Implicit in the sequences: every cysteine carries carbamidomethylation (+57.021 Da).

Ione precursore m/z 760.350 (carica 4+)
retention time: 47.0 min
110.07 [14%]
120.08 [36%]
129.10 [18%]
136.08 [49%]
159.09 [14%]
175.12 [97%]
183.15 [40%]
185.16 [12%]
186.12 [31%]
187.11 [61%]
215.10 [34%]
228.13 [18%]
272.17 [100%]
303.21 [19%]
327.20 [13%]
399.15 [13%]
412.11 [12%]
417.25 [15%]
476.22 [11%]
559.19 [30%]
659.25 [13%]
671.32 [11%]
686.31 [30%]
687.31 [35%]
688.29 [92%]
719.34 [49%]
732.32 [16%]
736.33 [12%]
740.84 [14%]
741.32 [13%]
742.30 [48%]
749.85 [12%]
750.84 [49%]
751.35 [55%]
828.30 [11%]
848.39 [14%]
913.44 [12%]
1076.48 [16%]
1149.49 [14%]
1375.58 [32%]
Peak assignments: y1 (175.12), y3 (417.25), y6 (719.34), y7 (848.39), y10 (1149.49), y12 (1375.58), y12++ (688.29), b8 (913.44), b9 (1076.48), y13-NH3++ (736.33), internal PEGD (399.15), imm Y (136.08)
Leading candidate: LLNQEEGEYYNVPIPEGDEEGNMELR as its M+1 isotope
ID confidence: highly likely, 90%
Chemical formula: C130H197N33O49S | Monoisotopic mass: 3036.3659 Da | Protein's organism: Homo sapiens | Measured neutral mass: 3037.371 Da (M+1 peak)

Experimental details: The sample analysed here came from Homo sapiens. Proteins were cut into peptides with trypsin. Frag. method: HCD.